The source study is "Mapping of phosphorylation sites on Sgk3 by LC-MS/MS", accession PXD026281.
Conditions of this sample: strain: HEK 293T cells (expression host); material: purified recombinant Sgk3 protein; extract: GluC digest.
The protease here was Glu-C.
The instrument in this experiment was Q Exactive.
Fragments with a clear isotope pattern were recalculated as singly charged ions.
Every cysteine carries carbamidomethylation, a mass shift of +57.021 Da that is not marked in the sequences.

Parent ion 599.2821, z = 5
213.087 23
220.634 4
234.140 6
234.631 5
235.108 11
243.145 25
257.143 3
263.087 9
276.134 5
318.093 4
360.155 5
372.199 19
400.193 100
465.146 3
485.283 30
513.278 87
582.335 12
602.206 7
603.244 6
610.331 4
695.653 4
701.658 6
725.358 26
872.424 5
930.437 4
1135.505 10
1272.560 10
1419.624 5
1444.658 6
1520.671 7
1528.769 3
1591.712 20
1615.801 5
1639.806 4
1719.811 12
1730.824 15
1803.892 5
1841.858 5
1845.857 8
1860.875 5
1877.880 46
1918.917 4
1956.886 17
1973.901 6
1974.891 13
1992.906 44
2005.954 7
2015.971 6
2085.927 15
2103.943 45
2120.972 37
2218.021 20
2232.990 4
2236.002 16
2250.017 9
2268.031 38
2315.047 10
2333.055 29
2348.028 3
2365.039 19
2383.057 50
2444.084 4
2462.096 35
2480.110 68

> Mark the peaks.
int PD 213.087
b5++ 257.143
y2 263.087
int FQ 276.134
int SDD 318.093
int PDF 360.155
a4 372.199
b4 400.193
y4 465.146
a5 485.283
b5 513.278
a6 582.335
y5 602.206
int PDFQD 603.244
b6 610.331
b7 725.358
b8 872.424
y16-H2O++ 930.437
y9 1135.505
y10 1272.560
y11 1419.624
y12 1520.671
y13 1591.712
y14 1719.811
y16 1877.880
y17-H2O 1974.891
y17 1992.906
y18-NH3 2103.943
y18 2120.972
y19-H2O 2250.017
y19 2268.031
y20-H2O 2365.039
y20 2383.057
y21-H2O 2462.096
y21 2480.110

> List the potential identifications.
GRGELPDFQDGTKATFHYRTLHSDDE (0.98)

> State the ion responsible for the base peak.
The peak at m/z 400.193 is the ion b4, which here means the first 4 residues (GRGE), charge 1+.

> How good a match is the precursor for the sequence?
m/z calculated: 599.2822. Resulting error: -0.2 ppm.

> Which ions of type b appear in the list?
b4, b5, b6, b7 and b8.

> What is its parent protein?
AH receptor-interacting protein (AIP, O00170), residues 21 to 46.